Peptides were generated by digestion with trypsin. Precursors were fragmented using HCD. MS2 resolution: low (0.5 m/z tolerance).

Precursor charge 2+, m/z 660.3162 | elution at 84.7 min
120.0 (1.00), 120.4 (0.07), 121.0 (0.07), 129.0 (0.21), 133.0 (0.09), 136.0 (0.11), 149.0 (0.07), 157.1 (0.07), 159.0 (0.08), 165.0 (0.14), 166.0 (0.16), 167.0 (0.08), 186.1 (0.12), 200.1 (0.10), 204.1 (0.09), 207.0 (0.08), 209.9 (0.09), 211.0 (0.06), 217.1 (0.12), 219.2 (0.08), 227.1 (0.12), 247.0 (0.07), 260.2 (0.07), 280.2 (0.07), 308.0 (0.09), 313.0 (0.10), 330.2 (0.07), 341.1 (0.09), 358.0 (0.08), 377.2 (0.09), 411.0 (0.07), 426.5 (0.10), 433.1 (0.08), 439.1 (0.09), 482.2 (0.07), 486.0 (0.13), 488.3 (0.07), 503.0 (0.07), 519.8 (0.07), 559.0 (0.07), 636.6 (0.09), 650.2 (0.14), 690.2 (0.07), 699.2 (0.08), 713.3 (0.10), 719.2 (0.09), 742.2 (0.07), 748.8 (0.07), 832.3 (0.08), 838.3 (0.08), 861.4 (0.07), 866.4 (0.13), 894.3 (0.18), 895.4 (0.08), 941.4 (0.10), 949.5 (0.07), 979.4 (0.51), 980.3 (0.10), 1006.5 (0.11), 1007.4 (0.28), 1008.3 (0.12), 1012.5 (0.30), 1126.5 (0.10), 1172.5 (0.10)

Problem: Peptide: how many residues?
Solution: A total of 10 residues.

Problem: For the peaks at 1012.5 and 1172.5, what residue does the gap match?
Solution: That is a gap of 160.0, so it matches cysteine (C) with carbamidomethylation (residue mass 160.0).

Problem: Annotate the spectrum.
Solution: [(166.0, "y1"), (313.0, "y2"), (941.4, "y7"), (1012.5, "y8"), (1172.5, "y9"), (308.0, "b2"), (650.2, "b5"), (894.3, "b7"), (1007.4, "b8"), (149.0, "y1-NH3"), (979.4, "a8"), (1126.5, "a9"), (895.4, "b7 13C"), (1008.3, "b8 13C")]

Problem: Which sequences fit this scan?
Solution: FC[Carbamidomethyl]ADRPFLFF (very strong, 99%)

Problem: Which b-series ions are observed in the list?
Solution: b2, b5, b7 and b8.

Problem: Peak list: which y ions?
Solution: y1, y2, y7, y8 and y9.